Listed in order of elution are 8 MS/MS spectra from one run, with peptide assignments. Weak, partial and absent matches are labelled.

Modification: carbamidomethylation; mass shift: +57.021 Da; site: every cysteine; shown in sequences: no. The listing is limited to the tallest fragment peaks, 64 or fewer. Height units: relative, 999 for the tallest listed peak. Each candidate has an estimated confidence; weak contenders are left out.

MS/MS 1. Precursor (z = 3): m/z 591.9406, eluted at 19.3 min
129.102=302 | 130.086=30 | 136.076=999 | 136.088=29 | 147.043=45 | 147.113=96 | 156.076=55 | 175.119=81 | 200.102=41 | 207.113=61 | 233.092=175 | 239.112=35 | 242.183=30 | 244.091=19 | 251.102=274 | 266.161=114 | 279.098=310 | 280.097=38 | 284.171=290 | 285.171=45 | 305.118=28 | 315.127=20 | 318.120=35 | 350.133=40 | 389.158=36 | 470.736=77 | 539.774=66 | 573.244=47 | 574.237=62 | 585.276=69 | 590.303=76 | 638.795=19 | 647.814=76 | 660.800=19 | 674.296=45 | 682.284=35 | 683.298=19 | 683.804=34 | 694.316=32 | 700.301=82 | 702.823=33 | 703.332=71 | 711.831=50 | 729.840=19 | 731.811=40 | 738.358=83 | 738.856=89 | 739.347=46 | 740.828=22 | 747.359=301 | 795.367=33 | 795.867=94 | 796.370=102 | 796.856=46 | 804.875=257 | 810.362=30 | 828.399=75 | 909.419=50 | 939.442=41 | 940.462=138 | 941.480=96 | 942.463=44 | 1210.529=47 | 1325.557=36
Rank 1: YDAQDTHLKDWDHK isolated at M+2 - almost certain, 99%
Modifications: none | Formula: C78H110N22O26 | Theoretical neutral mass: 1770.7962 Da
Identified fragments:
129.102=302 y1-H2O | 130.086=30 y1-NH3 | 136.076=999 Imm-Y | 136.088=29 unassigned | 147.043=45 unassigned | 147.113=96 y1 | 156.076=55 unassigned | 175.119=81 unassigned | 200.102=41 y3^2 | 207.113=61 unassigned | 233.092=175 unassigned | 239.112=35 int(TH) | 242.183=30 int(LK) | 244.091=19 int(QD) | 251.102=274 a2 | 266.161=114 y2-H2O | 279.098=310 b2 | 280.097=38 unassigned | 284.171=290 y2 | 285.171=45 unassigned | 305.118=28 unassigned | 315.127=20 int(DAQ) | 318.120=35 unassigned | 350.133=40 b3 | 389.158=36 unassigned | 470.736=77 unassigned | 539.774=66 y8^2 | 573.244=47 unassigned | 574.237=62 unassigned | 585.276=69 y4 | 590.303=76 y9^2 | 638.795=19 unassigned | 647.814=76 y10^2 | 660.800=19 unassigned | 674.296=45 unassigned | 682.284=35 y5-H2O | 683.298=19 unassigned | 683.804=34 unassigned | 694.316=32 unassigned | 700.301=82 y5 | 702.823=33 unassigned | 703.332=71 y11-NH3^2 | 711.831=50 y11^2 | 729.840=19 unassigned | 731.811=40 unassigned | 738.358=83 y12-H2O^2 | 738.856=89 y12-NH3^2 | 739.347=46 unassigned | 740.828=22 unassigned | 747.359=301 y12^2 | 795.367=33 unassigned | 795.867=94 y13-H2O^2 | 796.370=102 y13-NH3^2 | 796.856=46 unassigned | 804.875=257 y13^2 | 810.362=30 unassigned | 828.399=75 y6 | 909.419=50 unassigned | 939.442=41 unassigned | 940.462=138 unassigned | 941.480=96 y7 | 942.463=44 unassigned | 1210.529=47 unassigned | 1325.557=36 unassigned

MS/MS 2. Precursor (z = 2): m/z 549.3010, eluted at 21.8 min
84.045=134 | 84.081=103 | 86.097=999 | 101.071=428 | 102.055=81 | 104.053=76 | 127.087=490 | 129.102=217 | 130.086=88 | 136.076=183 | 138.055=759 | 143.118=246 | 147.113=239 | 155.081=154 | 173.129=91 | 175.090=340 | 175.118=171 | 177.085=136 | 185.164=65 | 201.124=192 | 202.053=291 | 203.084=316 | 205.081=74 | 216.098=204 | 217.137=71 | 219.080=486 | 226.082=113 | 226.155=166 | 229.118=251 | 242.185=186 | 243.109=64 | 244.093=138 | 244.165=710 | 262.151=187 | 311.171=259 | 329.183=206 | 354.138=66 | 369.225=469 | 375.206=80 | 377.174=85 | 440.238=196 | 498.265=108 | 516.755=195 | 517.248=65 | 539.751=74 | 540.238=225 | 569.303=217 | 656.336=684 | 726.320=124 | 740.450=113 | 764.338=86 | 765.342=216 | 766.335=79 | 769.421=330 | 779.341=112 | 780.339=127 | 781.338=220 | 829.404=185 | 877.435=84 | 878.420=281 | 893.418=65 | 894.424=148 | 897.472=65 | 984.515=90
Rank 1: VELVSPNNPK isolated at M+1 - highly likely, 90%
Modifications: none | Formula: C48H81N13O16 | Theoretical neutral mass: 1095.5924 Da
Identified fragments:
84.045=134 Imm-E-H2O | 84.081=103 Imm-K-NH3 | 86.097=999 Imm-L/I | 101.071=428 unassigned | 102.055=81 Imm-E | 104.053=76 unassigned | 127.087=490 unassigned | 129.102=217 y1-H2O | 130.086=88 y1-NH3 | 136.076=183 unassigned | 138.055=759 unassigned | 143.118=246 unassigned | 147.113=239 y1 | 155.081=154 unassigned | 173.129=91 unassigned | 175.090=340 unassigned | 175.118=171 unassigned | 177.085=136 unassigned | 185.164=65 unassigned | 201.124=192 a2 | 202.053=291 unassigned | 203.084=316 unassigned | 205.081=74 unassigned | 216.098=204 unassigned | 217.137=71 unassigned | 219.080=486 unassigned | 226.082=113 unassigned | 226.155=166 y2-H2O | 229.118=251 b2 | 242.185=186 unassigned | 243.109=64 unassigned | 244.093=138 unassigned | 244.165=710 y2 | 262.151=187 unassigned | 311.171=259 unassigned | 329.183=206 unassigned | 354.138=66 unassigned | 369.225=469 unassigned | 375.206=80 unassigned | 377.174=85 unassigned | 440.238=196 unassigned | 498.265=108 unassigned | 516.755=195 unassigned | 517.248=65 unassigned | 539.751=74 unassigned | 540.238=225 unassigned | 569.303=217 y5 | 656.336=684 y6 | 726.320=124 unassigned | 740.450=113 unassigned | 764.338=86 unassigned | 765.342=216 unassigned | 766.335=79 unassigned | 769.421=330 unassigned | 779.341=112 unassigned | 780.339=127 unassigned | 781.338=220 unassigned | 829.404=185 unassigned | 877.435=84 unassigned | 878.420=281 unassigned | 893.418=65 unassigned | 894.424=148 unassigned | 897.472=65 unassigned | 984.515=90 unassigned

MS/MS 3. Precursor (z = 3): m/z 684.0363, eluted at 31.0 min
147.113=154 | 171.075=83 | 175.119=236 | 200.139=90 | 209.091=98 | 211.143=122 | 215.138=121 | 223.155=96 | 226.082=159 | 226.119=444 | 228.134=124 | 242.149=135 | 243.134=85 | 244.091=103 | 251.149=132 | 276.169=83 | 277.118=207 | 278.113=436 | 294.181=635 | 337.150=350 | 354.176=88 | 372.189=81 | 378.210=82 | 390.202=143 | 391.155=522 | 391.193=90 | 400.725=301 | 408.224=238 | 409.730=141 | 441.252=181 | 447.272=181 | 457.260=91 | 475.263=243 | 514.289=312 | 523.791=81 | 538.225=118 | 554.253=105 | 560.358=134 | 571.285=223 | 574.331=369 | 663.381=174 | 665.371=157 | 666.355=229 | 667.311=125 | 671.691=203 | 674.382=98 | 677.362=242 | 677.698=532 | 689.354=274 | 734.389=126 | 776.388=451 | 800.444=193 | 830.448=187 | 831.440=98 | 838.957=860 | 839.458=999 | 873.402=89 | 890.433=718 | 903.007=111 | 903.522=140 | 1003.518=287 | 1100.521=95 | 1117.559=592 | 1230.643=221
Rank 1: ENKPLVHINLNSDVSNVR isolated at M+2 - almost certain, 99%
Modifications: none | Formula: C87H146N28O29 | Theoretical neutral mass: 2047.0811 Da
Identified fragments:
147.113=154 unassigned | 171.075=83 unassigned | 175.119=236 y1 | 200.139=90 int(IN-CO) | 209.091=98 unassigned | 211.143=122 int(PL) | 215.138=121 unassigned | 223.155=96 int(HI-CO) | 226.082=159 b2-H2O | 226.119=444 b4-H2O^2 | 228.134=124 int(IN) | 242.149=135 unassigned | 243.134=85 unassigned | 244.091=103 b2 | 251.149=132 int(HI) | 276.169=83 unassigned | 277.118=207 unassigned | 278.113=436 unassigned | 294.181=635 unassigned | 337.150=350 unassigned | 354.176=88 b3-H2O | 372.189=81 b3 | 378.210=82 unassigned | 390.202=143 unassigned | 391.155=522 unassigned | 391.193=90 unassigned | 400.725=301 b7-H2O^2 | 408.224=238 unassigned | 409.730=141 b7^2 | 441.252=181 unassigned | 447.272=181 int(PLVH) | 457.260=91 unassigned | 475.263=243 y4 | 514.289=312 b9-H2O^2 | 523.791=81 unassigned | 538.225=118 unassigned | 554.253=105 unassigned | 560.358=134 int(PLVHI) | 571.285=223 unassigned | 574.331=369 y5 | 663.381=174 b6-H2O | 665.371=157 unassigned | 666.355=229 unassigned | 667.311=125 unassigned | 671.691=203 unassigned | 674.382=98 unassigned | 677.362=242 precursor-H2O^3 | 677.698=532 precursor-NH3^3 | 689.354=274 y6 | 734.389=126 unassigned | 776.388=451 y7 | 800.444=193 b7-H2O | 830.448=187 y15-NH3^2 | 831.440=98 unassigned | 838.957=860 y15^2 | 839.458=999 y15^2+i | 873.402=89 y8-NH3 | 890.433=718 y8 | 903.007=111 y16^2 | 903.522=140 unassigned | 1003.518=287 y9 | 1100.521=95 unassigned | 1117.559=592 y10 | 1230.643=221 y11

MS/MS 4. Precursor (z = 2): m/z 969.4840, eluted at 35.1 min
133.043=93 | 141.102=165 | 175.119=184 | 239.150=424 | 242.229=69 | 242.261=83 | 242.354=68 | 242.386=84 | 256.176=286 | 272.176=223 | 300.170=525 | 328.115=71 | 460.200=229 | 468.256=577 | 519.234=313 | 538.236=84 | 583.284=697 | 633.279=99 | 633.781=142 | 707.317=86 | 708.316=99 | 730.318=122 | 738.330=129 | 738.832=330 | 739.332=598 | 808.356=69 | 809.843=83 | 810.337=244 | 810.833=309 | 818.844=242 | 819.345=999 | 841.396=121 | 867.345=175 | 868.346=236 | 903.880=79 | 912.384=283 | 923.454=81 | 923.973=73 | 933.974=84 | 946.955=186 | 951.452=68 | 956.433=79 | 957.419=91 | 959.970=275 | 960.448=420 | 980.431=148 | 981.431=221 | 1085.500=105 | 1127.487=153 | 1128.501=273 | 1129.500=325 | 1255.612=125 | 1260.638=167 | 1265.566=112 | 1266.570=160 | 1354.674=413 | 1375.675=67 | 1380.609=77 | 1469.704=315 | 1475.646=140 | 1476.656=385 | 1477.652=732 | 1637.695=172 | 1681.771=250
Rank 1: VRPDDVGLYTCVAQTSR isolated at M+1 - highly likely, 90%
Modifications: only the fixed ones | Formula: C81H133N25O28S | Theoretical neutral mass: 1935.9473 Da
Identified fragments:
133.043=93 Imm-C(cam) | 141.102=165 unassigned | 175.119=184 y1 | 239.150=424 b2-NH3 | 242.229=69 unassigned | 242.261=83 unassigned | 242.354=68 unassigned | 242.386=84 unassigned | 256.176=286 b2 | 272.176=223 unassigned | 300.170=525 unassigned | 328.115=71 int(PDD) | 460.200=229 unassigned | 468.256=577 b4 | 519.234=313 unassigned | 538.236=84 int(LYTC) | 583.284=697 b5 | 633.279=99 unassigned | 633.781=142 unassigned | 707.317=86 unassigned | 708.316=99 unassigned | 730.318=122 unassigned | 738.330=129 unassigned | 738.832=330 unassigned | 739.332=598 unassigned | 808.356=69 unassigned | 809.843=83 unassigned | 810.337=244 unassigned | 810.833=309 unassigned | 818.844=242 unassigned | 819.345=999 unassigned | 841.396=121 y15^2 | 867.345=175 unassigned | 868.346=236 unassigned | 903.880=79 unassigned | 912.384=283 unassigned | 923.454=81 unassigned | 923.973=73 unassigned | 933.974=84 unassigned | 946.955=186 unassigned | 951.452=68 unassigned | 956.433=79 unassigned | 957.419=91 unassigned | 959.970=275 precursor-H2O^2 | 960.448=420 unassigned | 980.431=148 unassigned | 981.431=221 unassigned | 1085.500=105 y9 | 1127.487=153 unassigned | 1128.501=273 unassigned | 1129.500=325 unassigned | 1255.612=125 y11 | 1260.638=167 unassigned | 1265.566=112 unassigned | 1266.570=160 unassigned | 1354.674=413 y12 | 1375.675=67 b12 | 1380.609=77 unassigned | 1469.704=315 y13 | 1475.646=140 unassigned | 1476.656=385 unassigned | 1477.652=732 unassigned | 1637.695=172 unassigned | 1681.771=250 y15

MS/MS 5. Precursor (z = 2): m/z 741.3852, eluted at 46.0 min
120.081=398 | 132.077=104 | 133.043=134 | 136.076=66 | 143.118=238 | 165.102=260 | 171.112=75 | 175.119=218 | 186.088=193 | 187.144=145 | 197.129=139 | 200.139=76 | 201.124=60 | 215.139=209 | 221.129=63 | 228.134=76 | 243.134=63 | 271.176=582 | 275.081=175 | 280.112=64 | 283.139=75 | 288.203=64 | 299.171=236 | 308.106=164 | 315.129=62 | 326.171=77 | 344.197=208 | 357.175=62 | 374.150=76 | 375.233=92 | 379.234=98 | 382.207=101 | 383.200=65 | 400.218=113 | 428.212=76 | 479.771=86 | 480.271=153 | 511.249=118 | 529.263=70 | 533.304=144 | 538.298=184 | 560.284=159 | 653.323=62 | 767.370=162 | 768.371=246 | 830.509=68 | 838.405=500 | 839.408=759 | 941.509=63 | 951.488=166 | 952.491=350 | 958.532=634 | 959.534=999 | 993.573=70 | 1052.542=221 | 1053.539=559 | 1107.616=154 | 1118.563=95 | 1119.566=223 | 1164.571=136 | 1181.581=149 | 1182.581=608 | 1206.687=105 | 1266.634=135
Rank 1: NCVNYQTISLLR isolated at M+1 - more likely than not, 80%; alternatively other - less likely, 20%
Identified fragments:
120.081=398 unassigned | 132.077=104 unassigned | 133.043=134 Imm-C(cam) | 136.076=66 Imm-Y | 143.118=238 unassigned | 165.102=260 unassigned | 171.112=75 unassigned | 175.119=218 y1 | 186.088=193 unassigned | 187.144=145 unassigned | 197.129=139 unassigned | 200.139=76 unassigned | 201.124=60 unassigned | 215.139=209 unassigned | 221.129=63 unassigned | 228.134=76 unassigned | 243.134=63 unassigned | 271.176=582 y2-NH3 | 275.081=175 b2 | 280.112=64 unassigned | 283.139=75 unassigned | 288.203=64 y2 | 299.171=236 unassigned | 308.106=164 unassigned | 315.129=62 unassigned | 326.171=77 unassigned | 344.197=208 unassigned | 357.175=62 unassigned | 374.150=76 b3 | 375.233=92 unassigned | 379.234=98 unassigned | 382.207=101 unassigned | 383.200=65 unassigned | 400.218=113 unassigned | 428.212=76 unassigned | 479.771=86 unassigned | 480.271=153 unassigned | 511.249=118 unassigned | 529.263=70 unassigned | 533.304=144 unassigned | 538.298=184 unassigned | 560.284=159 unassigned | 653.323=62 unassigned | 767.370=162 unassigned | 768.371=246 unassigned | 830.509=68 y7 | 838.405=500 unassigned | 839.408=759 unassigned | 941.509=63 unassigned | 951.488=166 unassigned | 952.491=350 unassigned | 958.532=634 unassigned | 959.534=999 unassigned | 993.573=70 y8 | 1052.542=221 unassigned | 1053.539=559 unassigned | 1107.616=154 y9 | 1118.563=95 unassigned | 1119.566=223 unassigned | 1164.571=136 unassigned | 1181.581=149 unassigned | 1182.581=608 unassigned | 1206.687=105 y10 | 1266.634=135 unassigned

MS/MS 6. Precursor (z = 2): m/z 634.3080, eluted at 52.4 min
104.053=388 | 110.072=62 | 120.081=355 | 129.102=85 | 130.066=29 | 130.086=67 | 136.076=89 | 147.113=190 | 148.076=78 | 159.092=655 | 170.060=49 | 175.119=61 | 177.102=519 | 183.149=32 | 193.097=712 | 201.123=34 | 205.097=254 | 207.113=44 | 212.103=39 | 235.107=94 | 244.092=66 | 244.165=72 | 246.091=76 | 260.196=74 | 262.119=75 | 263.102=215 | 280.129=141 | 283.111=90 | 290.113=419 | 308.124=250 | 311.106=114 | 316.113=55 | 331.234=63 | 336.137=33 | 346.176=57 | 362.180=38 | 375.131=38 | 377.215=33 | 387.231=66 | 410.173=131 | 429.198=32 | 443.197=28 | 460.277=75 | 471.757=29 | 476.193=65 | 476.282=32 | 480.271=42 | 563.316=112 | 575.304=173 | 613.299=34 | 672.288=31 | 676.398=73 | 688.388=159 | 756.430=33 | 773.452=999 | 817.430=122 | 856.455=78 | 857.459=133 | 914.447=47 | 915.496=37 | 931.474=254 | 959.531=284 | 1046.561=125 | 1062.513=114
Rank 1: GFMNEIDEAIK isolated at M+1 - almost certain, 99%
Modifications: none | Formula: C55H87N13O19S | Theoretical neutral mass: 1265.5962 Da
Identified fragments:
104.053=388 Imm-M | 110.072=62 unassigned | 120.081=355 Imm-F | 129.102=85 y1-H2O | 130.066=29 unassigned | 130.086=67 y1-NH3 | 136.076=89 unassigned | 147.113=190 y1 | 148.076=78 unassigned | 159.092=655 unassigned | 170.060=49 unassigned | 175.119=61 unassigned | 177.102=519 a2 | 183.149=32 unassigned | 193.097=712 unassigned | 201.123=34 unassigned | 205.097=254 b2 | 207.113=44 unassigned | 212.103=39 unassigned | 235.107=94 unassigned | 244.092=66 unassigned | 244.165=72 unassigned | 246.091=76 unassigned | 260.196=74 y2 | 262.119=75 unassigned | 263.102=215 unassigned | 280.129=141 unassigned | 283.111=90 unassigned | 290.113=419 unassigned | 308.124=250 unassigned | 311.106=114 unassigned | 316.113=55 int(DEA) | 331.234=63 y3 | 336.137=33 b3 | 346.176=57 unassigned | 362.180=38 unassigned | 375.131=38 int(MNE) | 377.215=33 unassigned | 387.231=66 unassigned | 410.173=131 unassigned | 429.198=32 int(IDEA) | 443.197=28 unassigned | 460.277=75 y4 | 471.757=29 unassigned | 476.193=65 unassigned | 476.282=32 unassigned | 480.271=42 unassigned | 563.316=112 unassigned | 575.304=173 y5 | 613.299=34 unassigned | 672.288=31 unassigned | 676.398=73 unassigned | 688.388=159 y6 | 756.430=33 unassigned | 773.452=999 unassigned | 817.430=122 y7 | 856.455=78 unassigned | 857.459=133 unassigned | 914.447=47 y8-NH3 | 915.496=37 unassigned | 931.474=254 y8 | 959.531=284 unassigned | 1046.561=125 unassigned | 1062.513=114 y9

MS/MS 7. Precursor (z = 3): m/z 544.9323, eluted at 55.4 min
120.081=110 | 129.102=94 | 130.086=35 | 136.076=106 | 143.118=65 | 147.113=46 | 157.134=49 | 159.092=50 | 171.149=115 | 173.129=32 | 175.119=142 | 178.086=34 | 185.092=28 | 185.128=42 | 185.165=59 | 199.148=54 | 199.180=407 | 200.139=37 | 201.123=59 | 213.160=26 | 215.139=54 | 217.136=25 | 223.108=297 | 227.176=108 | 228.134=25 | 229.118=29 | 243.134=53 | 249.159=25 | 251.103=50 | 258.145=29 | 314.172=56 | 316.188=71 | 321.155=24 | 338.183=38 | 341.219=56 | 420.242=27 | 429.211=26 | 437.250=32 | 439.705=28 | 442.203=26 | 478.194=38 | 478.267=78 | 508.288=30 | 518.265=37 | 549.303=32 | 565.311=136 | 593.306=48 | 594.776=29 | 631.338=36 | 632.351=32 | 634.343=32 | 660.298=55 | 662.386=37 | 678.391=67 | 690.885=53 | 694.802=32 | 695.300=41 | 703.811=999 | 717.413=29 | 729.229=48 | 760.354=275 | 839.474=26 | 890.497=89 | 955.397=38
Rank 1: IISMQMGGDLGAVYR plus a sodium ion in place of a proton (+21.982 Da), site not determined - highly likely, 90%
Identified fragments:
120.081=110 unassigned | 129.102=94 unassigned | 130.086=35 unassigned | 136.076=106 Imm-Y | 143.118=65 unassigned | 147.113=46 unassigned | 157.134=49 unassigned | 159.092=50 unassigned | 171.149=115 unassigned | 173.129=32 int(IS-CO) | 175.119=142 y1 | 178.086=34 unassigned | 185.092=28 unassigned | 185.128=42 unassigned | 185.165=59 unassigned | 199.148=54 unassigned | 199.180=407 a2 | 200.139=37 unassigned | 201.123=59 int(IS) | 213.160=26 unassigned | 215.139=54 unassigned | 217.136=25 unassigned | 223.108=297 unassigned | 227.176=108 b2 | 228.134=25 int(GAV) | 229.118=29 unassigned | 243.134=53 unassigned | 249.159=25 unassigned | 251.103=50 int(D[Cation:Na]L) | 258.145=29 unassigned | 314.172=56 unassigned | 316.188=71 unassigned | 321.155=24 y2-NH3 | 338.183=38 y2 | 341.219=56 int(LGAV) | 420.242=27 unassigned | 429.211=26 unassigned | 437.250=32 y3 | 439.705=28 unassigned | 442.203=26 unassigned | 478.194=38 unassigned | 478.267=78 unassigned | 508.288=30 y4 | 518.265=37 unassigned | 549.303=32 unassigned | 565.311=136 y5 | 593.306=48 unassigned | 594.776=29 y11^2 | 631.338=36 unassigned | 632.351=32 unassigned | 634.343=32 unassigned | 660.298=55 y12^2 | 662.386=37 unassigned | 678.391=67 y6 | 690.885=53 unassigned | 694.802=32 y13-H2O^2 | 695.300=41 y13-NH3^2 | 703.811=999 y13^2 | 717.413=29 unassigned | 729.229=48 unassigned | 760.354=275 y14^2 | 839.474=26 unassigned | 890.497=89 unassigned | 955.397=38 b9

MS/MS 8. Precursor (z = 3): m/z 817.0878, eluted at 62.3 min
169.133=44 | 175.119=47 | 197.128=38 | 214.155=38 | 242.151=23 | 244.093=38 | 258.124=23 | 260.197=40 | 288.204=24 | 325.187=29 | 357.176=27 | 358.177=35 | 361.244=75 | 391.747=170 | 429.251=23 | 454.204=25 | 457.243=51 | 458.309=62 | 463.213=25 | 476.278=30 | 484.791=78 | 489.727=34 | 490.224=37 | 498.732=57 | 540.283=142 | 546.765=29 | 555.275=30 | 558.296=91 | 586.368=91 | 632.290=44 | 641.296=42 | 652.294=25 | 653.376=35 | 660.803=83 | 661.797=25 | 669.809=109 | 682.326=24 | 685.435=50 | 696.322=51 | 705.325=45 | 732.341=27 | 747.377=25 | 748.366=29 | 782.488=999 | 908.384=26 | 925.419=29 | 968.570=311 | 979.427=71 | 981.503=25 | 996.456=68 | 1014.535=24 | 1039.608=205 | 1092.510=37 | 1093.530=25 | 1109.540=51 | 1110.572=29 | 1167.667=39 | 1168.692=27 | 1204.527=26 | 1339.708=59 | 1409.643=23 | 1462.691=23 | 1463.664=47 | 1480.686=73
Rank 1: QIEGHSICALGDGAAWPVQGLIR isolated at M+1 - almost certain, 99%
Modifications: only the fixed ones | Formula: C107H170N32O32S | Theoretical neutral mass: 2447.2380 Da
Identified fragments:
169.133=44 int(PV-CO) | 175.119=47 y1 | 197.128=38 int(PV) | 214.155=38 a2 | 242.151=23 b2 | 244.093=38 int(DGA) | 258.124=23 int(AW) | 260.197=40 unassigned | 288.204=24 y2 | 325.187=29 int(PVQ) | 357.176=27 int(ALGD) | 358.177=35 unassigned | 361.244=75 unassigned | 391.747=170 y7^2 | 429.251=23 unassigned | 454.204=25 b8-H2O^2 | 457.243=51 unassigned | 458.309=62 y4 | 463.213=25 b8^2 | 476.278=30 y8-NH3^2 | 484.791=78 y8^2 | 489.727=34 b9-H2O^2 | 490.224=37 b9-NH3^2 | 498.732=57 b9^2 | 540.283=142 unassigned | 546.765=29 b10-NH3^2 | 555.275=30 b10^2 | 558.296=91 unassigned | 586.368=91 y5 | 632.290=44 b12-H2O^2 | 641.296=42 b12^2 | 652.294=25 unassigned | 653.376=35 unassigned | 660.803=83 b13-H2O^2 | 661.797=25 unassigned | 669.809=109 b13^2 | 682.326=24 unassigned | 685.435=50 y6 | 696.322=51 b14-H2O^2 | 705.325=45 b14^2 | 732.341=27 b15-NH3^2 | 747.377=25 b7-H2O | 748.366=29 b7-NH3 | 782.488=999 y7 | 908.384=26 b8-NH3 | 925.419=29 b8 | 968.570=311 y8 | 979.427=71 b9-NH3 | 981.503=25 unassigned | 996.456=68 b9 | 1014.535=24 unassigned | 1039.608=205 y9 | 1092.510=37 b10-NH3 | 1093.530=25 unassigned | 1109.540=51 b10 | 1110.572=29 unassigned | 1167.667=39 y11 | 1168.692=27 unassigned | 1204.527=26 unassigned | 1339.708=59 y13 | 1409.643=23 b14 | 1462.691=23 b15-H2O | 1463.664=47 b15-NH3 | 1480.686=73 b15

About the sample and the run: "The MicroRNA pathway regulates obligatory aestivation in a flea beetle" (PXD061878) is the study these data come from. Organism(s): Psylliodes chrysocephalus. Conditions of this sample: material: whole body, adult females (pool of 4). The protease here was trypsin. Fragmentation: HCD; instrument: Q Exactive.